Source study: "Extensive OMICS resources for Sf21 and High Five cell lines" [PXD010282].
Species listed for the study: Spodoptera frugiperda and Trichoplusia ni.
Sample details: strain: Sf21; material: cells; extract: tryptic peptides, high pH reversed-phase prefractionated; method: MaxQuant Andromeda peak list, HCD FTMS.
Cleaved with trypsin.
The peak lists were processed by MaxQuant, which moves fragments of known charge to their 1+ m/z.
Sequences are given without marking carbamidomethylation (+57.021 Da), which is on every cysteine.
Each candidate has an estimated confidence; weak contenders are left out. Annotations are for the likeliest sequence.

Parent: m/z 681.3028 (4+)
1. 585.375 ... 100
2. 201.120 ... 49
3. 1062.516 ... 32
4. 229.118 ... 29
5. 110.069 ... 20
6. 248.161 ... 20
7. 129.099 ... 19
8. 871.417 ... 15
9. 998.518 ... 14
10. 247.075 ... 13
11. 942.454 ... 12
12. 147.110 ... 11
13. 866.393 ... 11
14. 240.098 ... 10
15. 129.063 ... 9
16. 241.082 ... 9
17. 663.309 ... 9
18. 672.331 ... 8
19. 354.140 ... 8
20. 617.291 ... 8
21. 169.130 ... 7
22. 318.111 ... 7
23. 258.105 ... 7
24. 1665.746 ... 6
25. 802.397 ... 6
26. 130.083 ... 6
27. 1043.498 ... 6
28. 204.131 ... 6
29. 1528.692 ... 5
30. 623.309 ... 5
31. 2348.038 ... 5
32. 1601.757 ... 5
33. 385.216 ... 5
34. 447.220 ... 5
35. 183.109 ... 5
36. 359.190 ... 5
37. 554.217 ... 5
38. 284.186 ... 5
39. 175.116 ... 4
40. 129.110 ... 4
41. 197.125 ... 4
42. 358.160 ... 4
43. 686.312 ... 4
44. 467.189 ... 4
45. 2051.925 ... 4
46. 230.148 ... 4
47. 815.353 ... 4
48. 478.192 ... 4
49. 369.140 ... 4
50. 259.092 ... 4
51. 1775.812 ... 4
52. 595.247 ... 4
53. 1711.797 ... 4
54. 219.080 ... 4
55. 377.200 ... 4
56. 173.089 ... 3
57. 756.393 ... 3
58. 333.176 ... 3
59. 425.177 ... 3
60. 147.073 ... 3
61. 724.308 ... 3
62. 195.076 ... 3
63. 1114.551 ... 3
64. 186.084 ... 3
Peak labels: imm(H) 110.069, a2 201.120, b2 229.118, y2-H2O 230.148, y2 248.161, b3 358.160, y3-H2O 359.190, y3 377.200, internal HAEE 467.189, y5 623.309, y7-CH4SO 802.397, y7 866.393, y9-CH4SO 998.518, y9 1062.516, y13 1528.692, y14-CH4SO 1601.757, y14 1665.746, y15-H2O 1775.812, y17 2051.925, y20-NH3 2348.038
Likeliest peptide: VEEQNAEEQHAEEHPVQDM[+15.9949]VETK (0.90)
Formula: C111H172N32O46S | Theoretical neutral mass: 2721.1824 Da | Mass error: -0.1 ppm | Explained intensity: 39% | Bonds covered: 10 of 22 | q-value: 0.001